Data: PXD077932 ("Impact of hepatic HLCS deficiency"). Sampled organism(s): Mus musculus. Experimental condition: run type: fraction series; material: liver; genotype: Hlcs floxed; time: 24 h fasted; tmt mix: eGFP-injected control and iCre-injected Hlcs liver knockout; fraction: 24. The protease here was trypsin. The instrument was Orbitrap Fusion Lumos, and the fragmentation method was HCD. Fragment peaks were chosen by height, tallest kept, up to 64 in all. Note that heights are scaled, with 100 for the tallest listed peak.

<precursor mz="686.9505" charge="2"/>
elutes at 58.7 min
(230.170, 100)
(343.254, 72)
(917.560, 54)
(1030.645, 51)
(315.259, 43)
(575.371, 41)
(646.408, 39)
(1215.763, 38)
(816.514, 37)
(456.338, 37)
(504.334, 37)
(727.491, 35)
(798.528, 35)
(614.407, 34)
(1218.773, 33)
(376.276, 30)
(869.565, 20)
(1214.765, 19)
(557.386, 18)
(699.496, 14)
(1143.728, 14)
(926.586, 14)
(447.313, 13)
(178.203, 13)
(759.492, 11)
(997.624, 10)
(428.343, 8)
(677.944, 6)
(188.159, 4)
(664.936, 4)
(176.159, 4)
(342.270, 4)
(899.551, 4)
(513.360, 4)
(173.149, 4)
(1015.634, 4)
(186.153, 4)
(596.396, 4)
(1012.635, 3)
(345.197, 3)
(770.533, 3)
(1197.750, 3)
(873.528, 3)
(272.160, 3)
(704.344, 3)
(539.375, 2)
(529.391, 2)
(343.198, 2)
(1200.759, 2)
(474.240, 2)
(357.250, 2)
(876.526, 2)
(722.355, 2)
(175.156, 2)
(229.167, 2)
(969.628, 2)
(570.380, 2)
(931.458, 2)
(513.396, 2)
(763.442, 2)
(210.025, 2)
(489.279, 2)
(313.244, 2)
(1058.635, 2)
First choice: (tmt)-IITGLAAGAK(tmt)
Reliability: 0.99
Mass error: +0.7 ppm
Share of listed intensity explained: 81%
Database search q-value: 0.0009
Observed mass: 1371.886 Da
Peptide ends: one end was not made by the enzyme
Order taken from the database: none
Ions assigned:
230.170	cleaved tag
343.254	b1
917.560	y8
1030.645	y9
315.259	a1
575.371	y4
646.408	y5
816.514	y7
456.338	b2
504.334	y3
727.491	b5
798.528	b6
614.407	b4
376.276	y1
869.565	b7
557.386	b3
699.496	a5
926.586	b8
447.313	y2
759.492	y6
997.624	b9
428.343	a2
677.944	precursor-18(2+)
899.551	y8-18
596.396	b4-18
1012.635	y9-18
770.533	a6
272.160	int. ITG
539.375	b3-18
529.391	a3
343.198	int. TGLA
969.628	a9